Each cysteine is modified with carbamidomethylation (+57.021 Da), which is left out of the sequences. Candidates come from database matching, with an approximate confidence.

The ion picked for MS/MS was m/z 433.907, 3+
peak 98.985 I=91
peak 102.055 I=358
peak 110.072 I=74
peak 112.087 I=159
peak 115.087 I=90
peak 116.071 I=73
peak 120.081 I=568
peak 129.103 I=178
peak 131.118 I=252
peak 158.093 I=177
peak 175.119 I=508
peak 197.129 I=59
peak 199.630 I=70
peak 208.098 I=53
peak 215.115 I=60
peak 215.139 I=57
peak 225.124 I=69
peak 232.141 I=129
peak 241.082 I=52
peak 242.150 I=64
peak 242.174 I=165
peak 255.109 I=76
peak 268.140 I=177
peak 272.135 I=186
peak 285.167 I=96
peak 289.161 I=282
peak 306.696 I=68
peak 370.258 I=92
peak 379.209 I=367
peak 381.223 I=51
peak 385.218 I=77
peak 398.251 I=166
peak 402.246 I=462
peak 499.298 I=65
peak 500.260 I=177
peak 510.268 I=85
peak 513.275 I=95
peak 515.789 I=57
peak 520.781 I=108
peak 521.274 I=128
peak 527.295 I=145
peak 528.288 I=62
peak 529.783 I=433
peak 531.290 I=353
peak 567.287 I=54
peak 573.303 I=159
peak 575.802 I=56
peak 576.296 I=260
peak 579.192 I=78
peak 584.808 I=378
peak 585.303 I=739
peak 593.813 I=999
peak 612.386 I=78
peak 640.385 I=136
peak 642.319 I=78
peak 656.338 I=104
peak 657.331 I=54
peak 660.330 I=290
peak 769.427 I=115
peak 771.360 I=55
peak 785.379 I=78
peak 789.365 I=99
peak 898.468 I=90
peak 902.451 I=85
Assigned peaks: y1 +R (175.119) | y2 +N (289.161) | y3 +L (402.246) | y4 +E (531.290) | y5 +E (660.330) | y6 +E (789.365) | y7 +L (902.451) | y8^2 +R (529.783) | y9^2 +Q (593.813) | b2 +LQ (242.150) | b3 +R (398.251) | b3^2 (199.630) | b5 +LE (640.385) | b6 +E (769.427) | b6^2 (385.218) | b7 +E (898.468) | y1-NH3 (158.093) | y2-NH3 (272.135) | y4-H2O (513.275) | y5-H2O (642.319) | y6-H2O (771.360) | y8-H2O^2 (520.781) | y8-NH3^2 (521.274) | y9-H2O^2 (584.808) | y9-NH3^2 (585.303) | b2-NH3 (225.124) | b3-NH3 (381.223) | a3 (370.258) | a5 (612.386) | internal QR (285.167) | internal QRLE (527.295) | immonium E (102.055) | immonium R-NH3 (112.087)
Top hit: LQRLEEELNR
Estimated confidence: 99%
Modifications: none | Intensity explained: 65%

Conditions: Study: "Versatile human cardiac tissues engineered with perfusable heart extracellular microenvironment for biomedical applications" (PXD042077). Sample origin: Sus scrofa domesticus. Digestion protease: trypsin. For these measurements the instrument was Q Exactive HF and fragmentation was done by HCD.